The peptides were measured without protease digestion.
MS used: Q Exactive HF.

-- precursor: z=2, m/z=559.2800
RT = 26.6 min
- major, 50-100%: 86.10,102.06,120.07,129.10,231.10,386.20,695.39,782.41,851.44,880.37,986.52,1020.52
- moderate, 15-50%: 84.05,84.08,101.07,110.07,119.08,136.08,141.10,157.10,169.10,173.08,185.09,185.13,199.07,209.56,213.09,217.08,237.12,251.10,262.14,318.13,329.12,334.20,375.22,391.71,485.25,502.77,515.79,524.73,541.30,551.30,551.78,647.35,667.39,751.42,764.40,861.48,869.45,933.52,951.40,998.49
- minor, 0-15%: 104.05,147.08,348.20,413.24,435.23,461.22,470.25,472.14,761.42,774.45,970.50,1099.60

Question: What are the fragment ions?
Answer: 695.39 -> b6; 782.41 -> b7; 231.10 -> y2-H2O; 102.06 -> y1-H2O; 851.44 -> b8-H2O; 86.10 -> immonium L/I; 120.07 -> y1; 869.45 -> b8; 667.39 -> a6; 84.05 -> immonium E-H2O; 485.25 -> b4; 764.40 -> b7-H2O; 998.49 -> b9; 391.71 -> b7^2; 318.13 -> y3-H2O; 101.07 -> immonium Q; 348.20 -> b6^2; 970.50 -> a9; 435.23 -> b8^2

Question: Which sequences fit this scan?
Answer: AQREPLSSET (confidence 99%)

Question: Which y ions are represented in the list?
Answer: y1.

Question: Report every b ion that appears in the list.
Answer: b4, b6, b7, b8 and b9.

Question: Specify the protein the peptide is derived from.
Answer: Phosphatidylinositol 4-phosphate 5-kinase type-1 alpha (PIP5K1A, Q99755), residues 335 to 344; the same sequence is also encoded elsewhere (other genes: 1).